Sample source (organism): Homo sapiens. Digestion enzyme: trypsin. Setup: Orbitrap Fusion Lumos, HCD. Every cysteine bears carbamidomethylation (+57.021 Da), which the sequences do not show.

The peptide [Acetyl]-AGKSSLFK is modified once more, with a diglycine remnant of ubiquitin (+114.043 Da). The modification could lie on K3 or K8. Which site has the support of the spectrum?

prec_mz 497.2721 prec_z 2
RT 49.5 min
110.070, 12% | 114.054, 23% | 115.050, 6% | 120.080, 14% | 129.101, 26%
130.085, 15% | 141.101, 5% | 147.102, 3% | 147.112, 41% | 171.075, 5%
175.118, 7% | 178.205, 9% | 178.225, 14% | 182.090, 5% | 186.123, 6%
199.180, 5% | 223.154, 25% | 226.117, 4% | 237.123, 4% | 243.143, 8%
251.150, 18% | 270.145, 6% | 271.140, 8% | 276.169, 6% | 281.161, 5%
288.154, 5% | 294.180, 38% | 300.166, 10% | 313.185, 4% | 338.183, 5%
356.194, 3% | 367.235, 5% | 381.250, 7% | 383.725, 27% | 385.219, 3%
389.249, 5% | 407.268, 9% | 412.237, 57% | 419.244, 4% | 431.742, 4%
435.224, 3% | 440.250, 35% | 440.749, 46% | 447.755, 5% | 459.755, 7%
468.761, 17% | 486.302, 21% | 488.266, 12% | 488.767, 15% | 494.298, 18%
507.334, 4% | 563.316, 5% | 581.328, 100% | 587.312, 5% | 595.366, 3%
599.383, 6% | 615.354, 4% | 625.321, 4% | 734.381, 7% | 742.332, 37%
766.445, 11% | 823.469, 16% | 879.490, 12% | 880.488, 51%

[Acetyl]-AGK[GG]SSLFK, with K3 as the site. y1 at 147.112, y2 at 294.180 and y5 at 581.328: consistent with K3, not with K8.

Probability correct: 0.99
Fragment annotation: y5 = 581.328, y6++ = 412.237, y7 = 880.488, y7++ = 440.749, y1 = 147.112, y2 = 294.180, y1-H2O = 129.101, b1 = 114.054, y4 = 494.298, y6 = 823.469, prec-NH3++ = 488.767, y1-NH3 = 130.085, immonium F = 120.080, prec-H2O++ = 488.266, int. GK[GG] = 300.166, y3 = 407.268, y2-H2O = 276.169, int. SSL-H2O = 270.145, y5-H2O = 563.316, int. SSL = 288.154, b2 = 171.075, y7-H2O++ = 431.742, int. SSLF = 435.224, a3 = 385.219